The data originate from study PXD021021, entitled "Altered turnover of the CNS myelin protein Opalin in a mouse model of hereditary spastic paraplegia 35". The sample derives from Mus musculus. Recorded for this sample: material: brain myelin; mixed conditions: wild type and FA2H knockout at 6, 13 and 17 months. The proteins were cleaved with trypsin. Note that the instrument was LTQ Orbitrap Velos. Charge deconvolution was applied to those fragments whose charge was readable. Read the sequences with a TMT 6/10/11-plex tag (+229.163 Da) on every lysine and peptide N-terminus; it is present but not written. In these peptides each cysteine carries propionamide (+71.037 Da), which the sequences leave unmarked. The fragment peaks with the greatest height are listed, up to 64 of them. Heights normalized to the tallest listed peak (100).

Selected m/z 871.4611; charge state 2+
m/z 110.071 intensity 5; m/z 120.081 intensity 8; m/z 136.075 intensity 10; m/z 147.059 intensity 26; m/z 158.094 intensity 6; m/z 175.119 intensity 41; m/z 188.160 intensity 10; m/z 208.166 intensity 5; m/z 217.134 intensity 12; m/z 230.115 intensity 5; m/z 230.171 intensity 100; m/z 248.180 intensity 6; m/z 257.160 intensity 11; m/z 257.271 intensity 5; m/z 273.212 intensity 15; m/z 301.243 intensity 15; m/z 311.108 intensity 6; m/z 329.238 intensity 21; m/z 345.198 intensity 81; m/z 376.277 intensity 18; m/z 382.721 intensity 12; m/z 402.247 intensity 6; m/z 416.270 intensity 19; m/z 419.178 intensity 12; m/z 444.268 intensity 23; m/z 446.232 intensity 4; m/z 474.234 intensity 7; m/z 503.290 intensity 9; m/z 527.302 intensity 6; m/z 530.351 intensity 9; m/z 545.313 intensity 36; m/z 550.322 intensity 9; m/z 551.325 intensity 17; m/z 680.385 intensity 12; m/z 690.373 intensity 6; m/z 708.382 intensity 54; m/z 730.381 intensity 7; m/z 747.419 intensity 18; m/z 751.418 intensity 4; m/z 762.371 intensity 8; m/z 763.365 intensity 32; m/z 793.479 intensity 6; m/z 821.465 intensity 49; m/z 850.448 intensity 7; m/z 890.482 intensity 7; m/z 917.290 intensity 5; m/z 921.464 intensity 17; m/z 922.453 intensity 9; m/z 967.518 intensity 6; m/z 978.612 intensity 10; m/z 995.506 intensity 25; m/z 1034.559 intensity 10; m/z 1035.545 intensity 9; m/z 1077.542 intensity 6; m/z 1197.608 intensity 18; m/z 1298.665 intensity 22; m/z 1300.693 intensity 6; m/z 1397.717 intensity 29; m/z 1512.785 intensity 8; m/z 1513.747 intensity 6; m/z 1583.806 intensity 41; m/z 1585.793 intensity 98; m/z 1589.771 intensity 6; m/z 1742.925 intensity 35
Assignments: 175.119 y1 +R | 402.247 y4 +GAV | 503.290 y5 +T | 747.419 y7 +PF | 921.464 y8 +C | 1034.559 y9 +I | 1197.608 y10 +Y | 1298.665 y11 +T | 345.198 b1 +D | 444.268 b2 +V | 545.313 b3 +T | 708.382 b4 +Y | 821.465 b5 +I | 995.506 b6 +C | 1397.717 b10 | 158.094 y1-NH3 | 257.160 y2-NH3 | 730.381 y7-NH3 | 527.302 b3-H2O | 690.373 b4-H2O | 416.270 a2 | 680.385 a4 | 967.518 a6 | 230.115 int(TGA) | 419.178 int(CPF) | 474.234 int(PFTGA) | 120.081 imm(F) | 136.075 imm(Y) | 230.171 intact tag
Likeliest peptide: DVTYICPFTGAVR
Assignment confidence: 0.99
Elemental formula: C76[13C]4H125N18[15N]O22S; Precursor mass error: +0.3 ppm; Bonds covered: 10 of 12; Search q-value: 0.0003; Source protein: Phosphatidylinositol-3,5-bisphosphate 3-phosphatase MTMR2 (Mtmr2, Q9Z2D1); Protein positions: 90-102; Protein's organism: Mus musculus; Stretches of unproven order: P7-F8, A11-V12